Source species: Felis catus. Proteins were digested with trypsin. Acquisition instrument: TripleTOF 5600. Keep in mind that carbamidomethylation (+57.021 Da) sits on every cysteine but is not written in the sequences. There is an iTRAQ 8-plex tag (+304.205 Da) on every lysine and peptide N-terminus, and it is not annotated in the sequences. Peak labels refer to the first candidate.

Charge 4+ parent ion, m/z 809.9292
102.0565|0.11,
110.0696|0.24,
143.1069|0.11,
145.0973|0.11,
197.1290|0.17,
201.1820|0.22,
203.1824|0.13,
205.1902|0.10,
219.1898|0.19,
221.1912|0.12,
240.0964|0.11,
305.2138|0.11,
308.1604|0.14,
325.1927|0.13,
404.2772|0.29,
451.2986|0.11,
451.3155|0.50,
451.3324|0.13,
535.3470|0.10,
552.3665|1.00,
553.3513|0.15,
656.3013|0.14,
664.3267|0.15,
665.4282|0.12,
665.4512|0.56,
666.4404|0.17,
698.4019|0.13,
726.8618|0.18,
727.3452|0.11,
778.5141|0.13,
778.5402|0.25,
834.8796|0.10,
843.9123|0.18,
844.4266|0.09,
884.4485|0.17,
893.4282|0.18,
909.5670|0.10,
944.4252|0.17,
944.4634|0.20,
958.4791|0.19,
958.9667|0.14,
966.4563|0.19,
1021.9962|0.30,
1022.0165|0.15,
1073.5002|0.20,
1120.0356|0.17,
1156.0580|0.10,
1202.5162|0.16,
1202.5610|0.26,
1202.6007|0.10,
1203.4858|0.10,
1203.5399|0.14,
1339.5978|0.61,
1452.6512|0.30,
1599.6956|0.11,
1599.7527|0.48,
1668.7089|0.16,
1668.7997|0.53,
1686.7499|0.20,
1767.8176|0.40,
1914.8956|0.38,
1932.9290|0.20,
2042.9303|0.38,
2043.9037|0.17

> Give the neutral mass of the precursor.
3235.688 Da, the result of (m/z minus 1.00728) times 4.

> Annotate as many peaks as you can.
immonium E at 102.0565, immonium H at 110.0696, cleaved tag at 305.2138, b1+ at 404.2772, y1+ at 451.3155, y2-NH3+ at 535.3470, y2+ at 552.3665, y3+ at 665.4512, y4+ at 778.5402, b11-H2O++ at 834.8796, b12++ at 893.4282, y5+ at 909.5670, b5+ at 944.4634, b14++ at 1021.9962, b6+ at 1073.5002, b16-H2O++ at 1120.0356, b17-NH3++ at 1156.0580, b7+ at 1202.5162, b8+ at 1339.5978, b10+ at 1599.7527, b11-H2O+ at 1668.7997, b11+ at 1686.7499, b12-H2O+ at 1767.8176, b13+ at 1914.8956, b14+ at 2042.9303

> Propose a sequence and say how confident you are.
#1 VMYMDEEHLFSVEQITAMLLTK, probability 0.99

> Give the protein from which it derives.
Heat shock protein 105 kDa (HSPA4L, A0ABI7YCK3), residues 124 to 145.